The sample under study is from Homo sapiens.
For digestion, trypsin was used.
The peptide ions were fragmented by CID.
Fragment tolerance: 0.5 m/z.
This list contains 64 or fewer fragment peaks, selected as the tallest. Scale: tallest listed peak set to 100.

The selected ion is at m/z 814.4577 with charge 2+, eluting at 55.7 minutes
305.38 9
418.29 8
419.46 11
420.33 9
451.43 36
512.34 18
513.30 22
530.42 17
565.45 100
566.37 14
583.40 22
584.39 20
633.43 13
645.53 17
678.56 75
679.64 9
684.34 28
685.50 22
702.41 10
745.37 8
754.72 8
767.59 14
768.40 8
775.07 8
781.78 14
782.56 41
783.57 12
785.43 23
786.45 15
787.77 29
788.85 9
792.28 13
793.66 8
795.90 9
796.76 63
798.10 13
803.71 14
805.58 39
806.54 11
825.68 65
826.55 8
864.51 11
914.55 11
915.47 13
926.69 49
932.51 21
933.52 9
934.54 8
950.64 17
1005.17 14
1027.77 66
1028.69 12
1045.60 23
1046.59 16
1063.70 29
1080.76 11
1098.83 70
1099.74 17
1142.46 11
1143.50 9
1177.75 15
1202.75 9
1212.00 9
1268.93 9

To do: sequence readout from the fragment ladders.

The neutral mass is 1626.901 Da for the 2+ precursor at m/z 814.4577.

y ions in order from the C-terminus, measured from water plus a proton (19.018):
y1 451.43: +432.41 = K(+304.21)
y2 565.45: +114.02 = N
y3 678.56: +113.11 = L/I
y4 825.68: +147.12 = F
y5 926.69: +101.01 = T
y6 1027.77: +101.08 = T
y7 1098.83: +71.06 = A
y8 1212.00: +113.17 = L/I
y9 1268.93: +56.93 = G
From the last y ion to the intact peptide (MH+): 358.98 = an unread stretch

b series from the N-terminal end, starting value H+ (1.007):
b(n) 530.42: +529.41 = maybe K(+304.21) + P; order not shown
b(n) 702.41: +171.99 = maybe A + T, or D + G; order not shown
b(n) 950.64: +248.23 = maybe F + T, or M(+15.99) + T; order not shown
b(n) 1063.70: +113.06 = L/I
b(n) 1177.75: +114.05 = N
MH+ less water exceeds the last b ion by 432.15, corresponding to K(+304.21)

The steps fix (358.98 Da)GLATTFLNK[TMTpro], where a mass stands for residues that they leave open. Each L may be isoleucine.

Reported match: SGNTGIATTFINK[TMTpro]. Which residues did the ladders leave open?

Gap 358.98 -> SGNT (359.144)
The peptide's calculated mass is 1626.890 Da.

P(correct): 99%
Ion assignments: 565.45 y2 | 678.56 y3 | 1098.83 y7 | 1027.77 y6 | 825.68 y4 | 926.69 y5 | 805.58 prec-H2O++ | 451.43 y1 | 1063.70 b11 | 1045.60 b11-H2O | 785.43 b9-H2O | 583.40 b7-H2O | 513.30 b6-NH3 | 932.51 b10-H2O | 512.34 b6-H2O | 1099.74 y7 M+1 | 530.42 b6 | 950.64 b10 | 1046.59 b11-H2O M+1 | 786.45 b9-H2O M+1 | 1177.75 b12 | 566.37 y2 M+1 | 1028.69 y6 M+1 | 1080.76 y7-H2O | 702.41 b8 | 1212.00 y8 | 679.64 y3 M+1 | 933.52 b10-H2O M+1 | 1268.93 y9 | 826.55 y4 M+1